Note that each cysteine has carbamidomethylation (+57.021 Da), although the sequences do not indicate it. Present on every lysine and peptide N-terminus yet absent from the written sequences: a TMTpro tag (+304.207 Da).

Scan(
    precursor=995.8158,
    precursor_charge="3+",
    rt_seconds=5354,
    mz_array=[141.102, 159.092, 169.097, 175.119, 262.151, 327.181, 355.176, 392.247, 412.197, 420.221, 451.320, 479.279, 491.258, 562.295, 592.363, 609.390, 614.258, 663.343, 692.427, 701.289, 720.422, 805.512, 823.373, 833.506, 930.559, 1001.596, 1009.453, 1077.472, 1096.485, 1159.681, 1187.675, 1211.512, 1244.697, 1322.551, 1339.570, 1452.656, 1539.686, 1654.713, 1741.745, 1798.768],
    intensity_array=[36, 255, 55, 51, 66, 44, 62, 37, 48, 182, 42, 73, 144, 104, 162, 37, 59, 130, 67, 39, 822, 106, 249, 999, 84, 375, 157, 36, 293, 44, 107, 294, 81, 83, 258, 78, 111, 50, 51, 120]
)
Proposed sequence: SSLQLPAWGSDSLQDSWCTAAGTSR (confidence 99%)
Chemical formula: C121[13C]7H198N34[15N]2O44S; Matched intensity: 97%; Taxon: Rattus norvegicus; Observed mass: 2984.426 Da; Order not shown by the fragments: G22-T23
Annotation:
833.506 b5
720.422 b4
1001.596 b7
1211.512 y11
1096.485 y10
1339.570 y12
159.092 immonium W
823.373 y8
420.221 y4
592.363 b3
1009.453 y9
491.258 y5
663.343 y7
1798.768 y17
1539.686 y14
1187.675 b8
805.512 a5
562.295 y6
930.559 b6
1322.551 y12-NH3
1244.697 b9
1452.656 y13
479.279 b2
692.427 a4
262.151 y2
355.176 int PAW
614.258 int PAWGSD
169.097 int PA
1741.745 y16
175.119 y1
1654.713 y15
412.197 int PAWG
1159.681 a8
392.247 b1
141.102 int PA-CO

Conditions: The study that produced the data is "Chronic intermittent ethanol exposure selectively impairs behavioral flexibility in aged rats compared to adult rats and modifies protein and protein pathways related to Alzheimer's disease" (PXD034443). The sample under study is from Rattus norvegicus. The sample: material: hippocampus; time: aged (70 weeks old at start); tmt mix: ethanol gavage and water gavage rats; fraction: 6. Protease for the digest: trypsin. The instrument in this experiment was Q Exactive HF.